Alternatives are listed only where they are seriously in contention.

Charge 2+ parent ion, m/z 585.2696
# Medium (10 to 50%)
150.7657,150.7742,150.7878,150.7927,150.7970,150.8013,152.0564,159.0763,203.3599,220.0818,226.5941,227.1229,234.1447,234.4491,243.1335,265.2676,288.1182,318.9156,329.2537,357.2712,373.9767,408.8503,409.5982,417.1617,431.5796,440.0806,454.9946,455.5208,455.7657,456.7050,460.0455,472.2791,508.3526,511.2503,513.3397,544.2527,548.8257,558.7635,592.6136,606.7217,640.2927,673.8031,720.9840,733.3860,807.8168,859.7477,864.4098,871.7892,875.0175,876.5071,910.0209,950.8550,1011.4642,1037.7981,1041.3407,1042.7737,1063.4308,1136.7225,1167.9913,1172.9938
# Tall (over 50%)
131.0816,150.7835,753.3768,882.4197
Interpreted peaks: a2 131.0816; y7 882.4197; y6 753.3768; b2 159.0763; y2 234.1447; y8 1011.4642; b3 288.1182; y5 640.2927; y4 511.2503; b4 417.1617; y7-H2O 864.4098
Leading candidate: SAEELENYSK (confidence 0.99)
Modifications: none | Chemical formula: C49H76N12O21 | Precursor mass error: -0.1 ppm | Matched intensity: 31% | Bond coverage: 6 of 9 | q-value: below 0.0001 | Protein: CCT-theta (CHLRE_03g168450v5, A8IF08) | Position in protein: 262-271 | Species: Chlamydomonas reinhardtii | Stretches of unproven order: S1-A2, N7-Y8, S9-K10

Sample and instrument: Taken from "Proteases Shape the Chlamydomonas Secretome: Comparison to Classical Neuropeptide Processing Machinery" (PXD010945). The sample was obtained from Chlamydomonas reinhardtii. Conditions of this sample: material: soluble secretome of mating gametes; extract: SDS-PAGE gel slice, tryptic digest. Proteolysis was carried out with trypsin. Spectra were acquired on Orbitrap Fusion.